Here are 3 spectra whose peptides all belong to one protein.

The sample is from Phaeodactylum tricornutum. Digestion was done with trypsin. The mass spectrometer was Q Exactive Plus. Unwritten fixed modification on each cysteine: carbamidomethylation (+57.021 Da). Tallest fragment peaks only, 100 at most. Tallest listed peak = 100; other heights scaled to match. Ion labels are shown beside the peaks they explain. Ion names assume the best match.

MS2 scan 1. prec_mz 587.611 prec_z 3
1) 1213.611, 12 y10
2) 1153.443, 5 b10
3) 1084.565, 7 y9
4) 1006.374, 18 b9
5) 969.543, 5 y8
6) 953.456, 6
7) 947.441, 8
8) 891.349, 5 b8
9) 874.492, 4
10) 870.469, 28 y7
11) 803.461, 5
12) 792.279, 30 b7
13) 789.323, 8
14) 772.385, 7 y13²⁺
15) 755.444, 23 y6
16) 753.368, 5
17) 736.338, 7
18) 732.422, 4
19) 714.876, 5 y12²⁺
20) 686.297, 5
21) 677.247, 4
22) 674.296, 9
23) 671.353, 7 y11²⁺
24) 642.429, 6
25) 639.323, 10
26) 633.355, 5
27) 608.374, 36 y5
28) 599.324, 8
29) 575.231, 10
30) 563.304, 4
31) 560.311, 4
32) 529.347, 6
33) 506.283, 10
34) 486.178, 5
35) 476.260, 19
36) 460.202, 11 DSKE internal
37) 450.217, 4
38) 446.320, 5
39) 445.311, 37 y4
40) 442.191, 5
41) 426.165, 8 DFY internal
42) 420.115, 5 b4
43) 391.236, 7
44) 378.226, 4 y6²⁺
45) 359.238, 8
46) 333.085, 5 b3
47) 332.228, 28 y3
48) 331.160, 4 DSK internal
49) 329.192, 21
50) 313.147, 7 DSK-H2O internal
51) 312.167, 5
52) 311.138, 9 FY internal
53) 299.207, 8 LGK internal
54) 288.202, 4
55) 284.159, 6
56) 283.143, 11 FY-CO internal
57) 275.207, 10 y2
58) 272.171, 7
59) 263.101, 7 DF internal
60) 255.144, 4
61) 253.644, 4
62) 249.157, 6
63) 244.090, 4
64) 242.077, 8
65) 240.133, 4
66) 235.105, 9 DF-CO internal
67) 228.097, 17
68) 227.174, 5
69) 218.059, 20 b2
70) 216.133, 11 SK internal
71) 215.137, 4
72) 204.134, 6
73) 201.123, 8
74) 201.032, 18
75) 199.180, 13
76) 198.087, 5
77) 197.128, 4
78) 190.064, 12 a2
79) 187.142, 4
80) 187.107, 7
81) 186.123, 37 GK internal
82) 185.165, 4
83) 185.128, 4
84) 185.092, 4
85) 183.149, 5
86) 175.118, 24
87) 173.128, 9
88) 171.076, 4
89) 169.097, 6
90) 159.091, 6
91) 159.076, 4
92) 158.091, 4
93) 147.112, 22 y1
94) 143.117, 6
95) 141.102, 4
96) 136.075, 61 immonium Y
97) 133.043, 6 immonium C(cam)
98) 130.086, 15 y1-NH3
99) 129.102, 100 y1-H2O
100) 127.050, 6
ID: GCDSKEDVDFYLGKK (almost certain, 99%)

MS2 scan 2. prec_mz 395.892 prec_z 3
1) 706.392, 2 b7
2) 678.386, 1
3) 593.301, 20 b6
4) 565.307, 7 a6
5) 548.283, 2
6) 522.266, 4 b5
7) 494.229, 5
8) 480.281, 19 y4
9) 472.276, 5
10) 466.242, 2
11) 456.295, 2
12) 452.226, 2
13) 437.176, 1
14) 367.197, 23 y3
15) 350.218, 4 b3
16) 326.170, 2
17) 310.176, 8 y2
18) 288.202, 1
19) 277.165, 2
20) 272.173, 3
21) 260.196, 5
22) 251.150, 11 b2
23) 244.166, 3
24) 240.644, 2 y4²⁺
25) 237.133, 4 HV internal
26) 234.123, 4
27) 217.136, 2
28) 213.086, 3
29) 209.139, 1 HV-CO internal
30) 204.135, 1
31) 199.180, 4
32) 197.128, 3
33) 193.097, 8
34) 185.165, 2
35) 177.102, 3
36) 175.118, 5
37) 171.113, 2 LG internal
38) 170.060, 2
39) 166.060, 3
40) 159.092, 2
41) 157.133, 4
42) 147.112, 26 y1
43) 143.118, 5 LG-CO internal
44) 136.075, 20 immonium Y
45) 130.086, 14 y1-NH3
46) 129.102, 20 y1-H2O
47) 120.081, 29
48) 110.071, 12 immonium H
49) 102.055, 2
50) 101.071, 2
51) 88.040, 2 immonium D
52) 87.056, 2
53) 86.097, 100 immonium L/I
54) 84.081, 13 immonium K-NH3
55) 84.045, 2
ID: LHVDGAILGYK (almost certain, 99%)

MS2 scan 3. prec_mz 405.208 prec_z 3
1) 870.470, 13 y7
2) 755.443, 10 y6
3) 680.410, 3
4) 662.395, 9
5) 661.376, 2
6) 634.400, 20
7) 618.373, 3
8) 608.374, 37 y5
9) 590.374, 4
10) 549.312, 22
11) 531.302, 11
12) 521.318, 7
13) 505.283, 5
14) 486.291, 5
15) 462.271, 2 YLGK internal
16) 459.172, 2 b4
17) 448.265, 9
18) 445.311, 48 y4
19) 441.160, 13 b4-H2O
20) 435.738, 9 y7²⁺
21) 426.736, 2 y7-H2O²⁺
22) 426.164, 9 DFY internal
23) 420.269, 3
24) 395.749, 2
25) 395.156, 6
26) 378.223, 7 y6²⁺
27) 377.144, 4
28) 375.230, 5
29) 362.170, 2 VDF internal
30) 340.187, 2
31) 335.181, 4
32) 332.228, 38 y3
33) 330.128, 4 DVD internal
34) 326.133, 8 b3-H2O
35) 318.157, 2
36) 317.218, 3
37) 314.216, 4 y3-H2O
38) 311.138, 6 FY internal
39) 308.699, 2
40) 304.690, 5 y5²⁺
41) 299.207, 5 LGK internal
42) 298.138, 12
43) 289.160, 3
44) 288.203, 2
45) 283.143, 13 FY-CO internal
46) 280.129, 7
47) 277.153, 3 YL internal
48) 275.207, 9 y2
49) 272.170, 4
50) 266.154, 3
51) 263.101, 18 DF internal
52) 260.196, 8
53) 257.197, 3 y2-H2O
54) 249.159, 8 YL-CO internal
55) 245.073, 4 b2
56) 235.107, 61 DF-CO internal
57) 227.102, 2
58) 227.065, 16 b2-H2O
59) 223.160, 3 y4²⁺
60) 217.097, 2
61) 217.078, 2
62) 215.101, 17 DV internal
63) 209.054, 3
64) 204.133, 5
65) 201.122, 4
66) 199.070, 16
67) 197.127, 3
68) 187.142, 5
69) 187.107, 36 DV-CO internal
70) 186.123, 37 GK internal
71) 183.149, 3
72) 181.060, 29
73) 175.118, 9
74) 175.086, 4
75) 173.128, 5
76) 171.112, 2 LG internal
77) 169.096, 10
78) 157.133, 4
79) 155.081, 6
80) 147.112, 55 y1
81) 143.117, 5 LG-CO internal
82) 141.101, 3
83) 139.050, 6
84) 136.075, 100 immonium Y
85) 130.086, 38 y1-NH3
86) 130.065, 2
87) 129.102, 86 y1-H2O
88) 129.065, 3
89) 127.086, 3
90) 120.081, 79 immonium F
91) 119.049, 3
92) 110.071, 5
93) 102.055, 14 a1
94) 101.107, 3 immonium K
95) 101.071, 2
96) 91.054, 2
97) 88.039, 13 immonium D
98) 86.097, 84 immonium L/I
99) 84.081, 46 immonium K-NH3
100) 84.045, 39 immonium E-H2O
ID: EDVDFYLGKK (almost certain, 99%)

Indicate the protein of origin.
Uncharacterized protein (PHATRDRAFT_23687, B7GCP8).

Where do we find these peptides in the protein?
LHVDGAILGYK (10-20), GCDSKEDVDFYLGKK (37-51), EDVDFYLGKK (42-51).

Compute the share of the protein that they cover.
Coverage: 26 of 106 residues, 25%.